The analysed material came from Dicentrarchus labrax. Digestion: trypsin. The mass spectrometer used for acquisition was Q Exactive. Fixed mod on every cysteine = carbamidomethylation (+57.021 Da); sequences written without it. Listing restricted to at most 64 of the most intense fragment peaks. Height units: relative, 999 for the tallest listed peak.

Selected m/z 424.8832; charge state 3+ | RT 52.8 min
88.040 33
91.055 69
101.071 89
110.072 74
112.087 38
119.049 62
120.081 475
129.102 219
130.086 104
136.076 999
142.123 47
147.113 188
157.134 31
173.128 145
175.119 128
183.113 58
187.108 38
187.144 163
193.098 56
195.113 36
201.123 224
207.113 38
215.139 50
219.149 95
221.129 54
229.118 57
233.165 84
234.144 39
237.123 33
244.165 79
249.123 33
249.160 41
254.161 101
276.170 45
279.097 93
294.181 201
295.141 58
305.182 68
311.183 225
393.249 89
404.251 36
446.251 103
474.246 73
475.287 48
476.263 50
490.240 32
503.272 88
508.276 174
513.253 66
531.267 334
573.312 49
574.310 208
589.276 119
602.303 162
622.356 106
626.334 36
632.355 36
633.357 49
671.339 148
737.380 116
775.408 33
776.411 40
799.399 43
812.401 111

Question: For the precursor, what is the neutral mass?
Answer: M = (m/z − 1.00728) × 3 = 1271.628 Da.

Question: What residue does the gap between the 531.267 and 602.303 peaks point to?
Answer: They sit 71.036 apart, and that matches alanine (A) (residue mass 71.037).

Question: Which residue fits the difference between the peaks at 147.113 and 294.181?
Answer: Taking the difference yields 147.068, in agreement with phenylalanine (F), residue mass 147.068.

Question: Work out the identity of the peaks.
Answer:
m/z 147.11: y1
m/z 294.18: y2
m/z 393.25: y3
m/z 508.28: y4
m/z 671.34: y5
m/z 799.40: y7
m/z 254.16: b2
m/z 311.18: b3
m/z 474.25: b4
m/z 531.27: b5
m/z 602.30: b6
m/z 490.24: b9(2+)
m/z 129.10: y1-H2O
m/z 130.09: y1-NH3
m/z 276.17: y2-H2O
m/z 513.25: b5-H2O
m/z 446.25: a4
m/z 503.27: a5
m/z 574.31: a6
m/z 279.10: int. YD
m/z 88.04: immonium D
m/z 112.09: immonium R-NH3
m/z 120.08: immonium F
m/z 136.08: immonium Y

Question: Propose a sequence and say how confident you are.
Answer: RPGYGAYDVFK [99%]

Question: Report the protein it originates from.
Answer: Eukaryotic translation initiation factor 2 subunit 1 (eif2s1b, A0A8C4IF41), residues 144 to 154.